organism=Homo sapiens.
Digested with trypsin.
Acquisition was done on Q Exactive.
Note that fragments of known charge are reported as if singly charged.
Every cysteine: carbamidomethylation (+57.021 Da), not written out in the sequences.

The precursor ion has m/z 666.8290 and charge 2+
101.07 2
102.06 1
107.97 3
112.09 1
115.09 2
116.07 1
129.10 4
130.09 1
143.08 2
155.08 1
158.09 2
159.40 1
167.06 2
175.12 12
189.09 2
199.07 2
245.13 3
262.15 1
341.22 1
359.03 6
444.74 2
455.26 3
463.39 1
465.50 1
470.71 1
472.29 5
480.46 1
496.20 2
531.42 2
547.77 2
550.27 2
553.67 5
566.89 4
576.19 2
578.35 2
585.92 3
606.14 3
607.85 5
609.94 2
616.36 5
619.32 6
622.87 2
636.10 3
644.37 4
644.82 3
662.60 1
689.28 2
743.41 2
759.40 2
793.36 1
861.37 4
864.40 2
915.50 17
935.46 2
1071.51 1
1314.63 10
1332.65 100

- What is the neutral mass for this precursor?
  The m/z less the proton mass (1.00728), all multiplied by 2, is 1331.643 Da.

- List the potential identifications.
  STNDRDATPLSR (near certain, 99%)

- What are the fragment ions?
  112.09 is imm. R-17, 158.09 is y1-17, 175.12 is y1, 189.09 is b2, 245.13 is y2-17, 262.15 is y2, 455.26 is y4-17, 470.71 is b9-18^2, 472.29 is y4, 644.37 is y6, 689.28 is b6, 759.40 is y7, 861.37 is b8, 915.50 is y8, 1071.51 is b10, 1332.65 is prec

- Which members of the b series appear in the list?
  b2, b6, b8 and b10.

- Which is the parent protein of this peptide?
  Nucleosome-remodeling factor subunit BPTF (BPTF, Q12830), residues 1386 to 1397.